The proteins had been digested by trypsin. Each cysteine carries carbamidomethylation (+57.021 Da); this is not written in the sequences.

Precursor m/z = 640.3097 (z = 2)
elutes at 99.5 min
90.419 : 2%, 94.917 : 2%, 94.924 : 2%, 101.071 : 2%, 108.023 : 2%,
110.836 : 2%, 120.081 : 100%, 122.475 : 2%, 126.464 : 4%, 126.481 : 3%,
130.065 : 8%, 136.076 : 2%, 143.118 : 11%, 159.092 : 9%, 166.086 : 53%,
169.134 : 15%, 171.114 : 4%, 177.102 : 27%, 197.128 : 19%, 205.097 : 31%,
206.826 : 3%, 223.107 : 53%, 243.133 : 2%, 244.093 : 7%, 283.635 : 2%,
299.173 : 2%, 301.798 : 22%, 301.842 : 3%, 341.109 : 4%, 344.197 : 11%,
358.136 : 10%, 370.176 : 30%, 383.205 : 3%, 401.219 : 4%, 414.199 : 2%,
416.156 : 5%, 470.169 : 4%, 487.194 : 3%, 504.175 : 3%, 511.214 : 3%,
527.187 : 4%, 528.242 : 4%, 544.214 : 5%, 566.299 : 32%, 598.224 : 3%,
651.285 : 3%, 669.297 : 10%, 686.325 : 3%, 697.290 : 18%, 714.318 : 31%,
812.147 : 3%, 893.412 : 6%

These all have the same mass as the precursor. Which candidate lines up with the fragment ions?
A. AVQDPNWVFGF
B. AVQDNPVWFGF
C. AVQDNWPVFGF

Chosen: C (AVQDNWPVFGF). Matches (b and y ions) = 6 for A, 7 for B and 9 for C.

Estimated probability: 0.99
Matched peaks: 101.071: Q immonium, 120.081: F immonium, 143.118: a2, 159.092: W immonium, 166.086: y1, 169.134: int. PV-CO, 171.114: b2, 197.128: int. PV, 205.097: y2-H2O, 223.107: y2, 244.093: int. QD, 299.173: b3, 344.197: int. PVF, 358.136: int. QDN, 370.176: y3, 383.205: int. WPV, 401.219: int. PVFG, 414.199: b4, 416.156: int. DNW, 511.214: b5-NH3, 528.242: b5, 544.214: int. QDNW, 566.299: y5, 686.325: a6, 697.290: b6-NH3, 714.318: b6, 893.412: b8-NH3